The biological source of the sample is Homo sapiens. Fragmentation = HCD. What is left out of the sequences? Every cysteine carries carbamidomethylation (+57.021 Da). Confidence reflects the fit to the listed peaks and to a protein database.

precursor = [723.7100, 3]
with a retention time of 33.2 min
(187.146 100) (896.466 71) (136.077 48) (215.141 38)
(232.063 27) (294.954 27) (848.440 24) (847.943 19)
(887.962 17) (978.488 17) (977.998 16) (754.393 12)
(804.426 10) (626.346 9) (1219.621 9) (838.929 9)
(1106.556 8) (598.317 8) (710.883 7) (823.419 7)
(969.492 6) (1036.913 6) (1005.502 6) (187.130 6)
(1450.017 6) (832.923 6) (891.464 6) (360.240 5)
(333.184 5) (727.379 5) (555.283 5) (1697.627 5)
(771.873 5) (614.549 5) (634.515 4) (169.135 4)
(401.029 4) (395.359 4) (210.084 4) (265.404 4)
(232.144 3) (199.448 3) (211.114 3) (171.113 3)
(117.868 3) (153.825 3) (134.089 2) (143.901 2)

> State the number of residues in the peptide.
19 residues.

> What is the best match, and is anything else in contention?
TLYPSTSSLLTNHQHEGRK, probability 99%

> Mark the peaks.
y3	360.24
y5	626.35
y6	754.39
y7	891.46
y8	1005.50
y9	1106.56
y10	1219.62
y14^2+	804.43
y15^2+	847.94
y16^2+	896.47
y17^2+	978.00
b2	215.14
y15-H2O^2+	838.93
y16-NH3^2+	887.96
y17-NH3^2+	969.49
a2	187.15
imm. Y	136.08
y15^2+ M+1	848.44

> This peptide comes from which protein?
Signal transducing adapter molecule 1 (STAM, Q92783), residues 196 to 214.

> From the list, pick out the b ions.
b2.